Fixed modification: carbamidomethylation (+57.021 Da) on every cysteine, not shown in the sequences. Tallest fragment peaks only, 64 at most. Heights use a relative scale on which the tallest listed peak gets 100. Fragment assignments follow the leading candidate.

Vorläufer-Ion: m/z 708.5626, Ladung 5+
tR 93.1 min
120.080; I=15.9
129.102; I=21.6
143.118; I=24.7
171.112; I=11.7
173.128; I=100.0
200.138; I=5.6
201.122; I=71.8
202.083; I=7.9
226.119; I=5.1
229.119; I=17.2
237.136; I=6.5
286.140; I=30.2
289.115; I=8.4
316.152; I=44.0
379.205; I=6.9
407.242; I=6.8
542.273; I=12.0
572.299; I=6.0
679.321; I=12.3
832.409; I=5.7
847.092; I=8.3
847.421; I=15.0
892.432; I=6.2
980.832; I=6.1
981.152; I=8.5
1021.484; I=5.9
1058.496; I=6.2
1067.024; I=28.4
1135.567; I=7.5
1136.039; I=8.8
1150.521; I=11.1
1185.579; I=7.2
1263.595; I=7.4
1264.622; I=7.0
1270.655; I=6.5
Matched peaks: y3 +FGR at 379.21, y4 +Y at 542.27, y5 +H at 679.32, y7 +NV at 892.43, y8 +E at 1021.48, y9 +E at 1150.52, y10 +L at 1263.60, y14^2+ at 832.41, y19^2+ at 1067.02, y20^2+ +H at 1135.57, y23^3+ +AVV at 847.09, y27^3+ at 980.83, b2 +TV at 201.12, b3 +D at 316.15, y19-17^2+ at 1058.50, a2 at 173.13, internal LG-28 at 143.12, internal LG at 171.11, internal SN at 202.08, internal DL at 229.12, internal VH at 237.14, internal DLG at 286.14, internal SSN at 289.12, immonium F at 120.08, y23^3+ iso1 at 847.42
Top hit: TVDLGLSSNIAVVHPSLGDSANKLEENVHYFGR
Chance of being right: 0.90
Modified residues: none | Elemental formula: C155H244N44O51 | Monoisotopic mass: 3537.7852 Da | Residues whose order the peaks leave open: T1-V2, L4-L6, S7-I10, A11-V13, P15-D19, S20-K23, N27-V28, F31-R33

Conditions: The sample comes from Rattus norvegicus. Cell lysates run briefly into SDS-PAGE, in-gel reduction, alkylation and trypsin digestion; nanoLC on 50 cm C18 column with 2 h gradient, Q Exactive label-free DDA. Protease used: trypsin. The instrument was Q Exactive.